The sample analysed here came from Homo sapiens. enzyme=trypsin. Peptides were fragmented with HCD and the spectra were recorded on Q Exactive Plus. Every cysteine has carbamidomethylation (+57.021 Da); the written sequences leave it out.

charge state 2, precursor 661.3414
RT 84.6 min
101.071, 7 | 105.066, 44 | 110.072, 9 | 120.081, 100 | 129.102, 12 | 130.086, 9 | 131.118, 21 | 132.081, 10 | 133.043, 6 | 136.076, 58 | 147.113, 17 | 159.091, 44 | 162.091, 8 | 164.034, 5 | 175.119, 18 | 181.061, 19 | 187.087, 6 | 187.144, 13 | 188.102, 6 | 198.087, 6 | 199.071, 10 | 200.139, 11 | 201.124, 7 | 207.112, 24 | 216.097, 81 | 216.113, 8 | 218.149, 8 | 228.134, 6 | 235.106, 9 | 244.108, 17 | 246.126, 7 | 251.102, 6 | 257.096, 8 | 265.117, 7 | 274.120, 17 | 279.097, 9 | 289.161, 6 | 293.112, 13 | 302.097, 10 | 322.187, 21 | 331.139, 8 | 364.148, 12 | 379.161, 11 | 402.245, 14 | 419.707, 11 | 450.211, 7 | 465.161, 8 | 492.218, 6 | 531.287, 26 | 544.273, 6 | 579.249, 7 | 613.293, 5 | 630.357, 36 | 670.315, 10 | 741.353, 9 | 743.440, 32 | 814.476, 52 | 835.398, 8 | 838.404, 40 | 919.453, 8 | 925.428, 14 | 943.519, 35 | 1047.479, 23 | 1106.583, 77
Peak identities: y1 at 175.12, y2 at 289.16, y3 at 402.25, y4 at 531.29, y5 at 630.36, y6 at 743.44, y7 at 814.48, y8 at 943.52, y9 at 1106.58, b2 at 216.10, b3 at 379.16, b2-H2O at 198.09, b2-NH3 at 199.07, a2 at 188.10, int. IN-CO at 200.14, int. IN at 228.13, int. YE-CO at 265.12, int. YE at 293.11, int. YEA at 364.15, immonium Q at 101.07, immonium Y at 136.08
Top candidate: SQYEALVEINR (prob. 0.99)
PTMs: none | Intensity explained: 45% | Backbone bonds with an ion: 9 of 10 | From protein: Keratin, type I cuticular Ha4 (KRT34, O76011) | Position in protein: 230-240 | Protein's organism: Homo sapiens | Order not shown by the fragments: S1-Q2